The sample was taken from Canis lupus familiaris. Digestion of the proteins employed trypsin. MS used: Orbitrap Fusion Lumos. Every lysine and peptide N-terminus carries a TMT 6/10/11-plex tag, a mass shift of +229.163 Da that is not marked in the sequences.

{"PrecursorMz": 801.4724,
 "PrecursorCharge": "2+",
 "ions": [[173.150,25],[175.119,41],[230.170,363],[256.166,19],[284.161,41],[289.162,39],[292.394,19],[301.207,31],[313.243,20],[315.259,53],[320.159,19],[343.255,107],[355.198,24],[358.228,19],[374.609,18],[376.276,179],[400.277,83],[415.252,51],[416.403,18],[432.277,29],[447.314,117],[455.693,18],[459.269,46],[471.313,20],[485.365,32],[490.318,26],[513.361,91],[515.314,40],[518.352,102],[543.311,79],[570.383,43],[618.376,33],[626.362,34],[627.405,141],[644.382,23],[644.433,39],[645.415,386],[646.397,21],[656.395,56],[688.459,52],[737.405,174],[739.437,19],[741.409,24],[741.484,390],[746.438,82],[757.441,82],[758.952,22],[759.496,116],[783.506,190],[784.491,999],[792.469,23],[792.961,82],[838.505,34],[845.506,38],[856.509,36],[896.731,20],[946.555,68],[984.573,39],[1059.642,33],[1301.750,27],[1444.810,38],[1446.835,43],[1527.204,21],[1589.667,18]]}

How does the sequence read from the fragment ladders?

Precursor: m/z 801.4724; charge: 2+; neutral mass: 1600.930 Da.

y series read C-terminus first; origin at water plus a proton (19.018):
y1 376.276: +357.258 = K(+229.16)
y2 490.318: +114.042 = N
y3 618.376: +128.058 = Q
y4 746.438: +128.062 = Q
y5 845.506: +99.068 = V
y6 946.555: +101.049 = T
y7 1059.642: +113.087 = L/I
y9 1301.750: +242.108 = a gap that could be E + L/I, or N + Q
From the last y ion to the whole peptide (MH+): 300.19 = A with the terminal +229.16

b ladder from the N-terminus, baseline proton = 1.007:
b1 301.207: +300.200 = A with the terminal +229.16
b2 415.252: +114.045 = N
b3 543.311: +128.059 = Q
b4 656.395: +113.084 = L/I
b5 757.441: +101.046 = T
b6 856.509: +99.068 = V
b7 984.573: +128.064 = Q
Going from the last b ion to the whole peptide (MH+ minus water): 599.35 = unidentified residues

The spectrum is assigned to ANQLTVQQNK, calculated mass 1600.930 Da. Telling L from I takes more than these masses.

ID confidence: 99%
Peak identities: y1 at 376.276, y2 at 490.318, y3 at 618.376, y4 at 746.438, y5 at 845.506, y6 at 946.555, y7 at 1059.642, y9 at 1301.750, b1 at 301.207, b2 at 415.252, b3 at 543.311, b4 at 656.395, b5 at 757.441, b6 at 856.509, b7 at 984.573, b5-H2O at 739.437, b6-H2O at 838.505, a3 at 515.314, precursor-H2O 2+ at 792.469, precursor-NH3 2+ at 792.961, cleaved tag at 230.170